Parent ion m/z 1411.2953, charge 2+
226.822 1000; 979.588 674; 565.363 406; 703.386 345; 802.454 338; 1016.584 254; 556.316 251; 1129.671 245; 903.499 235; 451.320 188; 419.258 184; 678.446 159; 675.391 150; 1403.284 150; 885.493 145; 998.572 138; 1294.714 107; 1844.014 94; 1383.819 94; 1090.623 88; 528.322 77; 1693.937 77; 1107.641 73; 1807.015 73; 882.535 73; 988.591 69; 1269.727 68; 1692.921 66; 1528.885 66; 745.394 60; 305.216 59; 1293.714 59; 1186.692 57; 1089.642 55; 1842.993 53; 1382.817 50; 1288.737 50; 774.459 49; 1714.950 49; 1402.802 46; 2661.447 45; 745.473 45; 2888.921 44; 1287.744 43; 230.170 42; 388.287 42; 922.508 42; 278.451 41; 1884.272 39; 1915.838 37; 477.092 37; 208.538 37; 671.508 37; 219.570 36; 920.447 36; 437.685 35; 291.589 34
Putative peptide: (tmtpro)-NHFVTILGTIQGEQPGFINK(tmtpro) (high)
Calculated monoisotopic mass: 2820.5783 Da; Precursor mass error: -0.8 ppm; Intensity explained: 68%; Cleavages seen: 16 of 19; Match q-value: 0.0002; Stretches of unproven order: I10-Q11, G12-E13, G16-F17
Ion assignments: 305.216 [tag ion]; 419.258 [b1]; 451.320 [y1]; 528.322 [a2]; 556.316 [b2]; 565.363 [y2]; 675.391 [a3]; 678.446 [y3]; 703.386 [b3]; 774.459 [a4]; 802.454 [b4]; 882.535 [y5]; 885.493 [b5-H2O]; 903.499 [b5]; 979.588 [y6]; 988.591 [a6]; 998.572 [b6-H2O]; 1016.584 [b6]; 1090.623 [y7-NH3]; 1107.641 [y7]; 1129.671 [b7]; 1186.692 [b8]; 1269.727 [b9-H2O]; 1287.744 [b9]; 1288.737 [b9 13C]; 1293.714 [y9]; 1382.817 [b10-H2O]; 1528.885 [b11]; 1692.921 [y13]; 1693.937 [y13 13C]; 1714.950 [b13]; 1842.993 [b14]

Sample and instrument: Cleaved with trypsin. Spectra were acquired on Orbitrap Fusion Lumos.